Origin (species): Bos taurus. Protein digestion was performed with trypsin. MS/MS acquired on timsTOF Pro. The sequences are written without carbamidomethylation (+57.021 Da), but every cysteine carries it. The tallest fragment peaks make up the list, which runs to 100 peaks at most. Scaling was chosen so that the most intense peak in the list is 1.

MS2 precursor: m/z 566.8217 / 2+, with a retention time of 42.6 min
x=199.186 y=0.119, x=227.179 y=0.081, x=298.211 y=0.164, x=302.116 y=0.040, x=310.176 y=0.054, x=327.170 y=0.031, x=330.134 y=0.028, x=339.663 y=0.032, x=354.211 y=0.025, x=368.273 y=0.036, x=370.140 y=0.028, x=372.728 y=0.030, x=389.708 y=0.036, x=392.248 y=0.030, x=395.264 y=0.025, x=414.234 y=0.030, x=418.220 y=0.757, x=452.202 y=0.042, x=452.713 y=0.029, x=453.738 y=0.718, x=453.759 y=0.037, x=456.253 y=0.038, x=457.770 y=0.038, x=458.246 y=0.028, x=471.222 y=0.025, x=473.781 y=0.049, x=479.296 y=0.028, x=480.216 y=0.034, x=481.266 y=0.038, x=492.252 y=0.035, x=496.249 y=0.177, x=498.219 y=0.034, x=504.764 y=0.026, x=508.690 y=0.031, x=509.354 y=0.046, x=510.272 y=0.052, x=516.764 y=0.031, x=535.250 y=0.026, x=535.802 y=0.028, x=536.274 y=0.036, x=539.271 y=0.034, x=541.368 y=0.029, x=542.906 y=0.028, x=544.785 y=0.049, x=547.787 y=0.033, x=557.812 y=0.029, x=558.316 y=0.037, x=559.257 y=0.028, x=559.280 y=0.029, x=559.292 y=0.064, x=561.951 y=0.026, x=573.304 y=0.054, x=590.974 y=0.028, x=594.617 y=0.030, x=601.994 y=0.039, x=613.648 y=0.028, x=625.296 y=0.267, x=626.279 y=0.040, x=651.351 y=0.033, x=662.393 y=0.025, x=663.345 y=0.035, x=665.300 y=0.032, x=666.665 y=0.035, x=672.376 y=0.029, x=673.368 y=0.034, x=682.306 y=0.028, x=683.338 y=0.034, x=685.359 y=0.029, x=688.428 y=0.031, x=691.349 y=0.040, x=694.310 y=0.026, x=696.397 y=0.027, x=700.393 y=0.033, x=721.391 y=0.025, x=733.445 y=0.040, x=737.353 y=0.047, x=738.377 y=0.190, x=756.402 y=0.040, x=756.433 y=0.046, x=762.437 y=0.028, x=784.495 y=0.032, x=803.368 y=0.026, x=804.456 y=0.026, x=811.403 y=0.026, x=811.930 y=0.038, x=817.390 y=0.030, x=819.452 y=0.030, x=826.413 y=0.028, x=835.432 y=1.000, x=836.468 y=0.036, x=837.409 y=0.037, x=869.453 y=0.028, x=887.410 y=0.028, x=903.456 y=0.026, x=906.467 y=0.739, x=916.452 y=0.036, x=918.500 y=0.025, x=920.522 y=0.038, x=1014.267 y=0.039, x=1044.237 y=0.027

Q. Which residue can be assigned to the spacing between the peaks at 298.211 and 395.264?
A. Peak-to-peak difference 97.053; matches proline (P), residue mass 97.053.

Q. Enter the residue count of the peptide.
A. It contains 10 residues.

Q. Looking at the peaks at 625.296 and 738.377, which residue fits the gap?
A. Delta = 113.081; match: leucine or isoleucine (L/I) (residue mass 113.084).

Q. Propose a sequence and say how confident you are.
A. LIAPLEGYTR
How sure: 99%
Next best: -

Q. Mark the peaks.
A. y7 = 835.432, y7++ = 418.220, y8 = 906.467, y8++ = 453.738, y5 = 625.296, y6 = 738.377, y4 = 496.249, b3 = 298.211, b2 = 227.179, y9++ = 510.272, prec-NH3++ = 558.316, prec-H2O++ = 557.812, b4 = 395.264

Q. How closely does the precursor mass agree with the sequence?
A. With a calculated m/z of 566.8217, the error comes to 0.0 ppm.

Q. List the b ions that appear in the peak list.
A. b2, b3 and b4.

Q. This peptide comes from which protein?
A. Transmembrane channel-like protein (TMC4, E1BNW4), residues 406 to 415.